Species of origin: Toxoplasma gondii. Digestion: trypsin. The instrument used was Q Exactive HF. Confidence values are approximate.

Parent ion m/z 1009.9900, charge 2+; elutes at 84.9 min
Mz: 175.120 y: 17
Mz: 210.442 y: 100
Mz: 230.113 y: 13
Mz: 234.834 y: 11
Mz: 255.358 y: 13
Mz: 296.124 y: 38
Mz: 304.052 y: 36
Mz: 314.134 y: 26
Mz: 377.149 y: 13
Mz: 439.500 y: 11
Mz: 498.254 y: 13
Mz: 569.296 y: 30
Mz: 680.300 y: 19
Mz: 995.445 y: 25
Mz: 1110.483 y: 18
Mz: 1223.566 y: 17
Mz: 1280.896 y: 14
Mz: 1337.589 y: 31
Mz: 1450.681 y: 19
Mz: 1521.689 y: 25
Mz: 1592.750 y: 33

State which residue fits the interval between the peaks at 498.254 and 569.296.
The peaks are 71.042 apart, matching alanine (A) with residue mass 71.037.

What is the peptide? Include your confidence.
DPTIAALNLDTVDENFDR
Confidence in the match: 99%

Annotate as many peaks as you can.
y1 = 175.120, y5 = 680.300, y8 = 995.445, y9 = 1110.483, y10 = 1223.566, y11 = 1337.589, y12 = 1450.681, y13 = 1521.689, y14 = 1592.750, b3 = 314.134, b5 = 498.254, b6 = 569.296, b3-H2O = 296.124, internal-NFD = 377.149

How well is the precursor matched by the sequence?
Theoretical m/z 1009.9869; mass error +3.1 ppm.

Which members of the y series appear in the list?
y1, y5, y8, y9, y10, y11, y12, y13 and y14.

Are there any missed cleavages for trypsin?
The peptide contains none.

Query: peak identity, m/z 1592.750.
The ion y14 accounts for m/z 1592.750: the last 14 residues (AALNLDTVDENFDR), charge 1+.